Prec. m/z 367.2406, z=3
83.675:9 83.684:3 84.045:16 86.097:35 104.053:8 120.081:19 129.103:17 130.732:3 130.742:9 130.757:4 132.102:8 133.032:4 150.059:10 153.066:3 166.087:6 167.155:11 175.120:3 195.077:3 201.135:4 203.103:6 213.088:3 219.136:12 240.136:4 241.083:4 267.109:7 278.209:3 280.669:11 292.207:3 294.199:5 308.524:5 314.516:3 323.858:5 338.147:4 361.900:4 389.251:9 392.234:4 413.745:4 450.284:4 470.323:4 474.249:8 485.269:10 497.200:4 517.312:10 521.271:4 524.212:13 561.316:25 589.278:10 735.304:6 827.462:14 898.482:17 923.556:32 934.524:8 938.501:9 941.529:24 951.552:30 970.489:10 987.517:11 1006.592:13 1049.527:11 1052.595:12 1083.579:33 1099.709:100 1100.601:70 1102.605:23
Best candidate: GRKKIQITR
Estimated confidence: strong, 90%
Mods: none; Monoisotopic mass: 1098.6986 Da; Error: +1.3 ppm; Matched intensity: 23%; Bond coverage: 4 of 8; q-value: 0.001
Ions assigned: y1 = 175.120; y3 = 389.251; y4 = 517.312; b4 = 470.323; b5²⁺ = 292.207; precursor = 1099.709; Imm-Q-NH3 = 84.045; Imm-L/I = 86.097
Further peaks fit a co-eluting peptide: IRNKDRPAM, 3+, precursor 367.54. Ions: y1 = 150.059; y4 = 474.249; y5 = 589.278; b8 = 951.552; y8 = 987.517

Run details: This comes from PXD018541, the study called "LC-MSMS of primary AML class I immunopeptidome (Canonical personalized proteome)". Organism: Homo sapiens. Conditions of this sample: material: xenograft tumor from NSG mouse; clinical group: acute myeloid leukemia; extract: MHC class I peptides. No protease digestion was performed before the peptides were measured. Spectra from Q Exactive HF.